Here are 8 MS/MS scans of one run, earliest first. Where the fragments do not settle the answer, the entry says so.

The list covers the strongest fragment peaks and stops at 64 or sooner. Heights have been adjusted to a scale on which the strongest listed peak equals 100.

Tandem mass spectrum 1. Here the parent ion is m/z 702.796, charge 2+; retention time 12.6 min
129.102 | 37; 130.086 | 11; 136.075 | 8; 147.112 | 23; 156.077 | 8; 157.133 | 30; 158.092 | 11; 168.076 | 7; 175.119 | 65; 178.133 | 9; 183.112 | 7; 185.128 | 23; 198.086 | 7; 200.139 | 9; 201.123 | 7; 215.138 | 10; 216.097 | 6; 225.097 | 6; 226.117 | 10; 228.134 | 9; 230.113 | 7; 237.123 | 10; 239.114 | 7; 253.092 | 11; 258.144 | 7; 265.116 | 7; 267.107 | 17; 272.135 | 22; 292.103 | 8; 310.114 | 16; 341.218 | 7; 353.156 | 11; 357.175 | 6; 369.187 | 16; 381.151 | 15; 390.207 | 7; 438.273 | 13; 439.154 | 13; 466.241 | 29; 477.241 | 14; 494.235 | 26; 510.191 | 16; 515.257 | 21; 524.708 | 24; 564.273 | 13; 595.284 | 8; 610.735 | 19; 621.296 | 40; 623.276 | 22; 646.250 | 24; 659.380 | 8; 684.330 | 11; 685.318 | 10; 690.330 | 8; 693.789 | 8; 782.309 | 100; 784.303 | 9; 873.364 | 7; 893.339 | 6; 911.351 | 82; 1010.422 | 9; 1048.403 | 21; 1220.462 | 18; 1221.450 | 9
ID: IAGDHEC[+58.0055]GSSSQR, probability 0.90
Protein match: Inner nuclear membrane protein Man1 (Lemd3, Q9WU40)
Precursor neutral mass: 1403.577 Da
Marked peaks:
129.102 | 37 = ?; 130.086 | 11 = ?; 136.075 | 8 = ?; 147.112 | 23 = ?; 156.077 | 8 = ?; 157.133 | 30 = a2; 158.092 | 11 = y1-NH3; 168.076 | 7 = ?; 175.119 | 65 = y1; 178.133 | 9 = ?; 183.112 | 7 = ?; 185.128 | 23 = b2; 198.086 | 7 = internal SQ-H2O; 200.139 | 9 = ?; 201.123 | 7 = ?; 215.138 | 10 = ?; 216.097 | 6 = internal SQ; 225.097 | 6 = internal DH-CO; 226.117 | 10 = ?; 228.134 | 9 = ?; 230.113 | 7 = ?; 237.123 | 10 = ?; 239.114 | 7 = internal HE-CO; 253.092 | 11 = internal DH; 258.144 | 7 = ?; 265.116 | 7 = ?; 267.107 | 17 = internal HE; 272.135 | 22 = ?; 292.103 | 8 = ?; 310.114 | 16 = internal GDH; 341.218 | 7 = ?; 353.156 | 11 = ?; 357.175 | 6 = b4; 369.187 | 16 = ?; 381.151 | 15 = internal AGDH; 390.207 | 7 = y3; 438.273 | 13 = ?; 439.154 | 13 = internal GDHE; 466.241 | 29 = a5; 477.241 | 14 = y4; 494.235 | 26 = b5; 510.191 | 16 = ?; 515.257 | 21 = ?; 524.708 | 24 = y9²⁺; 564.273 | 13 = y5; 595.284 | 8 = a6; 610.735 | 19 = y11²⁺; 621.296 | 40 = y6; 623.276 | 22 = b6; 646.250 | 24 = y12²⁺; 659.380 | 8 = ?; 684.330 | 11 = ?; 685.318 | 10 = ?; 690.330 | 8 = ?; 693.789 | 8 = precursor-H2O²⁺; 782.309 | 100 = y7; 784.303 | 9 = ?; 873.364 | 7 = ?; 893.339 | 6 = y8-H2O; 911.351 | 82 = y8; 1010.422 | 9 = ?; 1048.403 | 21 = y9; 1220.462 | 18 = y11; 1221.450 | 9 = ?

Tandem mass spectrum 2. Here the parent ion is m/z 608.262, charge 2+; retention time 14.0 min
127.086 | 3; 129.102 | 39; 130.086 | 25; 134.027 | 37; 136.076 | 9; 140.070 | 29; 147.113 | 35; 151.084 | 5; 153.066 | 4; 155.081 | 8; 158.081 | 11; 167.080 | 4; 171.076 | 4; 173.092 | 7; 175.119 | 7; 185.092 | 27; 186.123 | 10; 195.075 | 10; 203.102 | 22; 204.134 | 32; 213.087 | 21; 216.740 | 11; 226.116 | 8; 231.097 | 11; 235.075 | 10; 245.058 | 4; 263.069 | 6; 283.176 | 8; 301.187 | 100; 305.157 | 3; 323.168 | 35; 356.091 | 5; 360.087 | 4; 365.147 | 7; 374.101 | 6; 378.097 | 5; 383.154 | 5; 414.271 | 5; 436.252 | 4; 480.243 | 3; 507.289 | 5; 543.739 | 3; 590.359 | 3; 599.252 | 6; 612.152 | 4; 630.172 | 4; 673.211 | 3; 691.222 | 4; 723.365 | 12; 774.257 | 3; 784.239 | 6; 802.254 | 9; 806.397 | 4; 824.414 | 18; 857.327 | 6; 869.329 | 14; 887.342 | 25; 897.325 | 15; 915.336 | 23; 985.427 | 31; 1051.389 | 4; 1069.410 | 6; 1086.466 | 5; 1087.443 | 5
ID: ETC[Carboxymethyl]TDTALPGK plus a sodium ion in place of a proton (+21.982 Da), site not determined, probability 0.40
Precursor neutral mass: 1214.509 Da
Marked peaks:
127.086 | 3 = internal PG-CO; 129.102 | 39 = y1-H2O; 130.086 | 25 = y1-NH3; 134.027 | 37 = ?; 136.076 | 9 = ?; 140.070 | 29 = ?; 147.113 | 35 = y1; 151.084 | 5 = ?; 153.066 | 4 = ?; 155.081 | 8 = internal PG; 158.081 | 11 = ?; 167.080 | 4 = ?; 171.076 | 4 = ?; 173.092 | 7 = internal TA; 175.119 | 7 = ?; 185.092 | 27 = ?; 186.123 | 10 = y2-H2O; 195.075 | 10 = ?; 203.102 | 22 = a2; 204.134 | 32 = y2; 213.087 | 21 = b2-H2O; 216.740 | 11 = ?; 226.116 | 8 = ?; 231.097 | 11 = b2; 235.075 | 10 = internal TC[+58.0055]-CO; 245.058 | 4 = internal TC[+58.0055]-H2O; 263.069 | 6 = internal TC[+58.0055]; 283.176 | 8 = y3-H2O; 301.187 | 100 = y3; 305.157 | 3 = ?; 323.168 | 35 = ?; 356.091 | 5 = ?; 360.087 | 4 = ?; 365.147 | 7 = ?; 374.101 | 6 = b3-H2O; 378.097 | 5 = ?; 383.154 | 5 = ?; 414.271 | 5 = y4; 436.252 | 4 = ?; 480.243 | 3 = ?; 507.289 | 5 = ?; 543.739 | 3 = y10²⁺; 590.359 | 3 = ?; 599.252 | 6 = precursor-H2O²⁺; 612.152 | 4 = b5-H2O; 630.172 | 4 = b5; 673.211 | 3 = ?; 691.222 | 4 = ?; 723.365 | 12 = y7; 774.257 | 3 = a7; 784.239 | 6 = b7-H2O; 802.254 | 9 = b7; 806.397 | 4 = y8-H2O; 824.414 | 18 = y8; 857.327 | 6 = ?; 869.329 | 14 = ?; 887.342 | 25 = a8; 897.325 | 15 = b8-H2O; 915.336 | 23 = b8; 985.427 | 31 = y9; 1051.389 | 4 = ?; 1069.410 | 6 = b10; 1086.466 | 5 = y10; 1087.443 | 5 = ?

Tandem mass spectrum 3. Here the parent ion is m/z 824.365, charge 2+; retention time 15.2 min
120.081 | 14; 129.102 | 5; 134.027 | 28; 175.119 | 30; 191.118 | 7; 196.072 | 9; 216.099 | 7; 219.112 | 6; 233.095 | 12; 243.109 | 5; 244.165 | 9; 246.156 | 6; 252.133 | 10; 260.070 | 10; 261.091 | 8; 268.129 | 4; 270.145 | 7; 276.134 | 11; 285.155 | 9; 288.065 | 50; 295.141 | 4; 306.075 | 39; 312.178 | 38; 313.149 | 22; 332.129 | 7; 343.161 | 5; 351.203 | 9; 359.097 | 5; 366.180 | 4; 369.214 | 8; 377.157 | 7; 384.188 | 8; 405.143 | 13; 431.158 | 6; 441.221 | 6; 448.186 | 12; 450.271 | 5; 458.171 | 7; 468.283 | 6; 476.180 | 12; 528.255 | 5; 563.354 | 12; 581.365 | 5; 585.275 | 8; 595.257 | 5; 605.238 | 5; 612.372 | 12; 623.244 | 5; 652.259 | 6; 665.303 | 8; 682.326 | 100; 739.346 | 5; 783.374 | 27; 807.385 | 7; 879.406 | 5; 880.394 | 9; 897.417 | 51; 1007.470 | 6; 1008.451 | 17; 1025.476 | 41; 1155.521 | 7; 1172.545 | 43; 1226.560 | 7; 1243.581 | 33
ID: GSC[+58.0055]VAFQNTPGSEHR, probability 0.90
Protein match: Lamina-associated polypeptide 2, isoforms alpha/zeta (Tmpo, Q61033)
Precursor neutral mass: 1646.715 Da
Marked peaks:
120.081 | 14 = immonium F; 129.102 | 5 = ?; 134.027 | 28 = ?; 175.119 | 30 = y1; 191.118 | 7 = internal AF-CO; 196.072 | 9 = ?; 216.099 | 7 = internal NT; 219.112 | 6 = internal AF; 233.095 | 12 = internal C[+58.0055]V-CO; 243.109 | 5 = internal QN; 244.165 | 9 = ?; 246.156 | 6 = ?; 252.133 | 10 = ?; 260.070 | 10 = ?; 261.091 | 8 = internal C[+58.0055]V; 268.129 | 4 = ?; 270.145 | 7 = ?; 276.134 | 11 = internal FQ; 285.155 | 9 = ?; 288.065 | 50 = b3-H2O; 295.141 | 4 = internal NTP-H2O; 306.075 | 39 = b3; 312.178 | 38 = y2; 313.149 | 22 = internal NTP; 332.129 | 7 = internal C[+58.0055]VA; 343.161 | 5 = internal TPGS; 351.203 | 9 = ?; 359.097 | 5 = ?; 366.180 | 4 = ?; 369.214 | 8 = ?; 377.157 | 7 = ?; 384.188 | 8 = ?; 405.143 | 13 = b4; 431.158 | 6 = ?; 441.221 | 6 = y3; 448.186 | 12 = a5; 450.271 | 5 = ?; 458.171 | 7 = b5-H2O; 468.283 | 6 = ?; 476.180 | 12 = b5; 528.255 | 5 = y4; 563.354 | 12 = ?; 581.365 | 5 = ?; 585.275 | 8 = y5; 595.257 | 5 = a6; 605.238 | 5 = b6-H2O; 612.372 | 12 = ?; 623.244 | 5 = b6; 652.259 | 6 = ?; 665.303 | 8 = y6-NH3; 682.326 | 100 = y6; 739.346 | 5 = ?; 783.374 | 27 = y7; 807.385 | 7 = ?; 879.406 | 5 = y8-H2O; 880.394 | 9 = y8-NH3; 897.417 | 51 = y8; 1007.470 | 6 = y9-H2O; 1008.451 | 17 = y9-NH3; 1025.476 | 41 = y9; 1155.521 | 7 = y10-NH3; 1172.545 | 43 = y10; 1226.560 | 7 = y11-NH3; 1243.581 | 33 = y11

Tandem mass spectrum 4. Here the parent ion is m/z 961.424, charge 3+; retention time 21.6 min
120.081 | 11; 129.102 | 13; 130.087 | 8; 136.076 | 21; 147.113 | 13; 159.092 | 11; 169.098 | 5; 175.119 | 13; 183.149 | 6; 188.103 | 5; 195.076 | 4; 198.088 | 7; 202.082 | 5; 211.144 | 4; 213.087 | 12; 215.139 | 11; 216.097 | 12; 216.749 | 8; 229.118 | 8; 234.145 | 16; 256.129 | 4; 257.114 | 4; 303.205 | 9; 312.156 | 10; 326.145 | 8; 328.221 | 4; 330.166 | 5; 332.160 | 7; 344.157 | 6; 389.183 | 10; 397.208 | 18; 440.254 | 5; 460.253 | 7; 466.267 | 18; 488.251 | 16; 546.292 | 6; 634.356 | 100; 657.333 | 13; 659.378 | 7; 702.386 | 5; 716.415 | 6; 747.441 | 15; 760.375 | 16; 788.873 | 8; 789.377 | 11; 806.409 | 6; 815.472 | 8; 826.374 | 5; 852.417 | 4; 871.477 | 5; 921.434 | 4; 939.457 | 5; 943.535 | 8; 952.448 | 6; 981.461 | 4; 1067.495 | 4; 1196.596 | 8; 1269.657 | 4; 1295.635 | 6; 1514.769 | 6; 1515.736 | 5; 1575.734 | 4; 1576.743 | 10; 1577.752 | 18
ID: ETVYC[+58.0055]LNDDDETEVSKEDTIQGYR at M+2, probability 0.85
Protein match: X-ray repair cross-complementing protein 5 (Xrcc5, P27641)
Precursor neutral mass: 2881.250 Da (M+2 peak)
Marked peaks:
120.081 | 11 = ?; 129.102 | 13 = ?; 130.087 | 8 = ?; 136.076 | 21 = immonium Y; 147.113 | 13 = ?; 159.092 | 11 = ?; 169.098 | 5 = ?; 175.119 | 13 = y1; 183.149 | 6 = ?; 188.103 | 5 = ?; 195.076 | 4 = ?; 198.088 | 7 = ?; 202.082 | 5 = ?; 211.144 | 4 = ?; 213.087 | 12 = b2-H2O; 215.139 | 11 = ?; 216.097 | 12 = ?; 216.749 | 8 = ?; 229.118 | 8 = ?; 234.145 | 16 = ?; 256.129 | 4 = ?; 257.114 | 4 = ?; 303.205 | 9 = ?; 312.156 | 10 = b3-H2O; 326.145 | 8 = ?; 328.221 | 4 = ?; 330.166 | 5 = b3; 332.160 | 7 = ?; 344.157 | 6 = ?; 389.183 | 10 = ?; 397.208 | 18 = ?; 440.254 | 5 = ?; 460.253 | 7 = ?; 466.267 | 18 = ?; 488.251 | 16 = ?; 546.292 | 6 = ?; 634.356 | 100 = ?; 657.333 | 13 = ?; 659.378 | 7 = ?; 702.386 | 5 = ?; 716.415 | 6 = ?; 747.441 | 15 = ?; 760.375 | 16 = ?; 788.873 | 8 = ?; 789.377 | 11 = ?; 806.409 | 6 = ?; 815.472 | 8 = ?; 826.374 | 5 = ?; 852.417 | 4 = y7; 871.477 | 5 = ?; 921.434 | 4 = ?; 939.457 | 5 = ?; 943.535 | 8 = ?; 952.448 | 6 = ?; 981.461 | 4 = y8; 1067.495 | 4 = ?; 1196.596 | 8 = y10; 1269.657 | 4 = ?; 1295.635 | 6 = y11; 1514.769 | 6 = ?; 1515.736 | 5 = ?; 1575.734 | 4 = ?; 1576.743 | 10 = ?; 1577.752 | 18 = ?

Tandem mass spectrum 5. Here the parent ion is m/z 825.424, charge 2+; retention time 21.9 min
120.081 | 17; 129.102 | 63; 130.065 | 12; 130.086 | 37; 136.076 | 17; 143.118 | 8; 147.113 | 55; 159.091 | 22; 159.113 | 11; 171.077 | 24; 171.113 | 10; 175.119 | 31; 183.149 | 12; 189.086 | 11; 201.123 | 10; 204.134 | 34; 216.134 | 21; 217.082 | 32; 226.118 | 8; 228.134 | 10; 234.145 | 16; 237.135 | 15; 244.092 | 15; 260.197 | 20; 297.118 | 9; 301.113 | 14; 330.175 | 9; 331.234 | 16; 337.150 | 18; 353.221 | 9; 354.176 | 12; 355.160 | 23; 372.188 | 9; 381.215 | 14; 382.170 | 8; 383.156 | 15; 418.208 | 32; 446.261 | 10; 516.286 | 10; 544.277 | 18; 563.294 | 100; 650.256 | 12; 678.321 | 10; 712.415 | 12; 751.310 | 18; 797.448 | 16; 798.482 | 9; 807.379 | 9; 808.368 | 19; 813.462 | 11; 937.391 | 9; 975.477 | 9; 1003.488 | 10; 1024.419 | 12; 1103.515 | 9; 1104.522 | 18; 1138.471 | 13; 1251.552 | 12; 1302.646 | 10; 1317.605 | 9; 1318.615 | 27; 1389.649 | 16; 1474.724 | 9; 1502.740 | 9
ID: RQVQSLTC[+58.0055]EVDALK at M+2, probability 0.90
Protein match: Vimentin (Vim, P20152)
Precursor neutral mass: 1648.833 Da (M+2 peak)
Marked peaks:
120.081 | 17 = ?; 129.102 | 63 = y1-H2O; 130.065 | 12 = ?; 130.086 | 37 = y1-NH3; 136.076 | 17 = ?; 143.118 | 8 = ?; 147.113 | 55 = y1; 159.091 | 22 = ?; 159.113 | 11 = ?; 171.077 | 24 = ?; 171.113 | 10 = ?; 175.119 | 31 = ?; 183.149 | 12 = ?; 189.086 | 11 = ?; 201.123 | 10 = ?; 204.134 | 34 = ?; 216.134 | 21 = ?; 217.082 | 32 = ?; 226.118 | 8 = ?; 228.134 | 10 = ?; 234.145 | 16 = ?; 237.135 | 15 = ?; 244.092 | 15 = ?; 260.197 | 20 = y2; 297.118 | 9 = ?; 301.113 | 14 = ?; 330.175 | 9 = ?; 331.234 | 16 = y3; 337.150 | 18 = ?; 353.221 | 9 = ?; 354.176 | 12 = ?; 355.160 | 23 = ?; 372.188 | 9 = ?; 381.215 | 14 = ?; 382.170 | 8 = ?; 383.156 | 15 = ?; 418.208 | 32 = ?; 446.261 | 10 = y4; 516.286 | 10 = ?; 544.277 | 18 = ?; 563.294 | 100 = ?; 650.256 | 12 = ?; 678.321 | 10 = ?; 712.415 | 12 = b6; 751.310 | 18 = ?; 797.448 | 16 = ?; 798.482 | 9 = ?; 807.379 | 9 = ?; 808.368 | 19 = ?; 813.462 | 11 = b7; 937.391 | 9 = ?; 975.477 | 9 = ?; 1003.488 | 10 = ?; 1024.419 | 12 = ?; 1103.515 | 9 = b9; 1104.522 | 18 = b9 M+1; 1138.471 | 13 = ?; 1251.552 | 12 = ?; 1302.646 | 10 = ?; 1317.605 | 9 = b11; 1318.615 | 27 = b11 M+1; 1389.649 | 16 = ?; 1474.724 | 9 = ?; 1502.740 | 9 = ?

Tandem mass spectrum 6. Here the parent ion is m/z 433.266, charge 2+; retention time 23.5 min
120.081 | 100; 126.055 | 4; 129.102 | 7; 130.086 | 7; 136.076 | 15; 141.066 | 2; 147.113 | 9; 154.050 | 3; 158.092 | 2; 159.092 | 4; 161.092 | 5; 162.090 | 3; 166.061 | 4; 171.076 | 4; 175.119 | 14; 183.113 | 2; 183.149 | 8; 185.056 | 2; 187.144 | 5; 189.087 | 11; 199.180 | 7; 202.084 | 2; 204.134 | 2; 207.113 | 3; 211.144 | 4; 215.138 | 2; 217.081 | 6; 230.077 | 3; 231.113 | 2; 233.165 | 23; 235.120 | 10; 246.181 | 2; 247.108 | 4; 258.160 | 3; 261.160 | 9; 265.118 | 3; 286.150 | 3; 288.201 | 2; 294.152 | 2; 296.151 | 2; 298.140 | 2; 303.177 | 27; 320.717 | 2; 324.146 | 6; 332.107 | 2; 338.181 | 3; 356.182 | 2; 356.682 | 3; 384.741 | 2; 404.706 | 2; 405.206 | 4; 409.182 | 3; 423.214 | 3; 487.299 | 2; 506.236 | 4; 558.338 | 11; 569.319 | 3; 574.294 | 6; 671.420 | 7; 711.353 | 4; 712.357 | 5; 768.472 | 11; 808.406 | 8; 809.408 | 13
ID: PPLAQAIR, probability 0.90
Matched intensity: 12%
Protein match: Lamina-associated polypeptide 2, isoforms alpha/zeta (Tmpo, Q61033)
Precursor neutral mass: 864.517 Da
Marked peaks:
120.081 | 100 = ?; 126.055 | 4 = ?; 129.102 | 7 = ?; 130.086 | 7 = ?; 136.076 | 15 = ?; 141.066 | 2 = ?; 147.113 | 9 = ?; 154.050 | 3 = ?; 158.092 | 2 = y1-NH3; 159.092 | 4 = ?; 161.092 | 5 = ?; 162.090 | 3 = ?; 166.061 | 4 = ?; 171.076 | 4 = ?; 175.119 | 14 = y1; 183.113 | 2 = ?; 183.149 | 8 = ?; 185.056 | 2 = ?; 187.144 | 5 = ?; 189.087 | 11 = ?; 199.180 | 7 = ?; 202.084 | 2 = ?; 204.134 | 2 = ?; 207.113 | 3 = ?; 211.144 | 4 = ?; 215.138 | 2 = ?; 217.081 | 6 = ?; 230.077 | 3 = ?; 231.113 | 2 = ?; 233.165 | 23 = ?; 235.120 | 10 = ?; 246.181 | 2 = ?; 247.108 | 4 = ?; 258.160 | 3 = ?; 261.160 | 9 = ?; 265.118 | 3 = ?; 286.150 | 3 = ?; 288.201 | 2 = y2; 294.152 | 2 = ?; 296.151 | 2 = ?; 298.140 | 2 = ?; 303.177 | 27 = ?; 320.717 | 2 = ?; 324.146 | 6 = ?; 332.107 | 2 = ?; 338.181 | 3 = ?; 356.182 | 2 = ?; 356.682 | 3 = ?; 384.741 | 2 = y7²⁺; 404.706 | 2 = ?; 405.206 | 4 = ?; 409.182 | 3 = ?; 423.214 | 3 = ?; 487.299 | 2 = y4; 506.236 | 4 = ?; 558.338 | 11 = y5; 569.319 | 3 = ?; 574.294 | 6 = ?; 671.420 | 7 = y6; 711.353 | 4 = ?; 712.357 | 5 = ?; 768.472 | 11 = y7; 808.406 | 8 = ?; 809.408 | 13 = ?

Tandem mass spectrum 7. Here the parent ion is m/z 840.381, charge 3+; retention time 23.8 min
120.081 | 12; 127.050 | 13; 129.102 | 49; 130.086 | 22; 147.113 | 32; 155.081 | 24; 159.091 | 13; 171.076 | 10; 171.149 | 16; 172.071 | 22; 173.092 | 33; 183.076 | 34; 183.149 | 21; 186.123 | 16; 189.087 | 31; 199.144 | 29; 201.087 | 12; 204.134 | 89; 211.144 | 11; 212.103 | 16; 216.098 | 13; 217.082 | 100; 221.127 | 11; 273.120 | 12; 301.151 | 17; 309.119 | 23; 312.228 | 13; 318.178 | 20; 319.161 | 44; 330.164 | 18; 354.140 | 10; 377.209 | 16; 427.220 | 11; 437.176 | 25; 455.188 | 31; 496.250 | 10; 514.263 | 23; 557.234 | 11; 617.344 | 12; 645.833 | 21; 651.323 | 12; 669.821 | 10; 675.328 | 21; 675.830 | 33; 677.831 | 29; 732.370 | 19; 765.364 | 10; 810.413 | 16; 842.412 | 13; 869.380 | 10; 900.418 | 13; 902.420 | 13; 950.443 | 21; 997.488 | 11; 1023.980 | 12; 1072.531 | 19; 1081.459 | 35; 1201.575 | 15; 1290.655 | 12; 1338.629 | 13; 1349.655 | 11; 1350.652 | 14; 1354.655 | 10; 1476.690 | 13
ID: EAGNTFTC[+58.0055]SVLHEGLHNHHTEK, probability 0.90
Precursor neutral mass: 2518.121 Da
Marked peaks:
120.081 | 12 = immonium F; 127.050 | 13 = ?; 129.102 | 49 = y1-H2O; 130.086 | 22 = y1-NH3; 147.113 | 32 = y1; 155.081 | 24 = ?; 159.091 | 13 = ?; 171.076 | 10 = ?; 171.149 | 16 = ?; 172.071 | 22 = ?; 173.092 | 33 = a2; 183.076 | 34 = b2-H2O; 183.149 | 21 = ?; 186.123 | 16 = ?; 189.087 | 31 = ?; 199.144 | 29 = ?; 201.087 | 12 = b2; 204.134 | 89 = ?; 211.144 | 11 = ?; 212.103 | 16 = ?; 216.098 | 13 = ?; 217.082 | 100 = ?; 221.127 | 11 = ?; 273.120 | 12 = internal GNT; 301.151 | 17 = ?; 309.119 | 23 = ?; 312.228 | 13 = ?; 318.178 | 20 = ?; 319.161 | 44 = ?; 330.164 | 18 = ?; 354.140 | 10 = b4-H2O; 377.209 | 16 = ?; 427.220 | 11 = ?; 437.176 | 25 = ?; 455.188 | 31 = b5-H2O; 496.250 | 10 = y4-H2O; 514.263 | 23 = y4; 557.234 | 11 = ?; 617.344 | 12 = ?; 645.833 | 21 = ?; 651.323 | 12 = y5; 669.821 | 10 = y11²⁺; 675.328 | 21 = ?; 675.830 | 33 = ?; 677.831 | 29 = ?; 732.370 | 19 = ?; 765.364 | 10 = y6; 810.413 | 16 = y14-H2O²⁺; 842.412 | 13 = ?; 869.380 | 10 = b16-NH3²⁺; 900.418 | 13 = ?; 902.420 | 13 = y7; 950.443 | 21 = y16²⁺; 997.488 | 11 = y8-H2O; 1023.980 | 12 = y17²⁺; 1072.531 | 19 = y9; 1081.459 | 35 = ?; 1201.575 | 15 = y10; 1290.655 | 12 = ?; 1338.629 | 13 = y11; 1349.655 | 11 = ?; 1350.652 | 14 = ?; 1354.655 | 10 = ?; 1476.690 | 13 = ?

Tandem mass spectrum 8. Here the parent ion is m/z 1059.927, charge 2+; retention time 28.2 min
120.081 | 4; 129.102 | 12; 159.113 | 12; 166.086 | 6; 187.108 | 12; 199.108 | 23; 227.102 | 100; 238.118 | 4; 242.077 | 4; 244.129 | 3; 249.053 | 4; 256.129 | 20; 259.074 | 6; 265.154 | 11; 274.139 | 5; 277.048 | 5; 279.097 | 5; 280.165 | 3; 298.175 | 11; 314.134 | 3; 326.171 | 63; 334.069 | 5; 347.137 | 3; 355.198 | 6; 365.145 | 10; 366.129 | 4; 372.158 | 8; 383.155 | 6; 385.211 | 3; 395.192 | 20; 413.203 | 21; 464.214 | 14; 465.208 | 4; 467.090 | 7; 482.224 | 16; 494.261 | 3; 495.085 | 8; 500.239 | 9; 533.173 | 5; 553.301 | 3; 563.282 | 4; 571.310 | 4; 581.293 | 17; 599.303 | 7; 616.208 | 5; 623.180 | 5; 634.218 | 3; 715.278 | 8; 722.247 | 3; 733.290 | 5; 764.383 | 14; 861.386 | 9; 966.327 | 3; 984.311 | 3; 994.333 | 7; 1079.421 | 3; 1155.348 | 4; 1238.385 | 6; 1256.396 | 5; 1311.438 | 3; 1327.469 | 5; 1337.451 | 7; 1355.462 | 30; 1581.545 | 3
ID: DC[+58.0055]GC[+58.0055]KPC[+58.0055]IC[+58.0055]TVPEVSSVF, probability 0.90
Precursor neutral mass: 2117.839 Da
Marked peaks:
120.081 | 4 = immonium F; 129.102 | 12 = ?; 159.113 | 12 = ?; 166.086 | 6 = y1; 187.108 | 12 = ?; 199.108 | 23 = ?; 227.102 | 100 = ?; 238.118 | 4 = ?; 242.077 | 4 = ?; 244.129 | 3 = ?; 249.053 | 4 = a2; 256.129 | 20 = ?; 259.074 | 6 = ?; 265.154 | 11 = y2; 274.139 | 5 = ?; 277.048 | 5 = b2; 279.097 | 5 = ?; 280.165 | 3 = ?; 298.175 | 11 = ?; 314.134 | 3 = ?; 326.171 | 63 = ?; 334.069 | 5 = b3; 347.137 | 3 = ?; 355.198 | 6 = ?; 365.145 | 10 = ?; 366.129 | 4 = ?; 372.158 | 8 = ?; 383.155 | 6 = ?; 385.211 | 3 = ?; 395.192 | 20 = ?; 413.203 | 21 = ?; 464.214 | 14 = ?; 465.208 | 4 = ?; 467.090 | 7 = a4; 482.224 | 16 = ?; 494.261 | 3 = ?; 495.085 | 8 = b4; 500.239 | 9 = ?; 533.173 | 5 = ?; 553.301 | 3 = ?; 563.282 | 4 = ?; 571.310 | 4 = ?; 581.293 | 17 = ?; 599.303 | 7 = ?; 616.208 | 5 = ?; 623.180 | 5 = b5; 634.218 | 3 = ?; 715.278 | 8 = ?; 722.247 | 3 = ?; 733.290 | 5 = ?; 764.383 | 14 = y7; 861.386 | 9 = ?; 966.327 | 3 = ?; 984.311 | 3 = ?; 994.333 | 7 = b8; 1079.421 | 3 = ?; 1155.348 | 4 = b9; 1238.385 | 6 = b10-H2O; 1256.396 | 5 = b10; 1311.438 | 3 = ?; 1327.469 | 5 = a11; 1337.451 | 7 = b11-H2O; 1355.462 | 30 = b11; 1581.545 | 3 = b13

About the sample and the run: Species: Mus musculus. Sample details: strain: E14 embryonic stem cells; material: cells; treatment: bait: 3HA-Ssrp1; extract: anti-HA immunoprecipitation. Proteins were subjected to digestion with trypsin. Tandem mass spectra were obtained on Q Exactive by means of HCD fragmentation.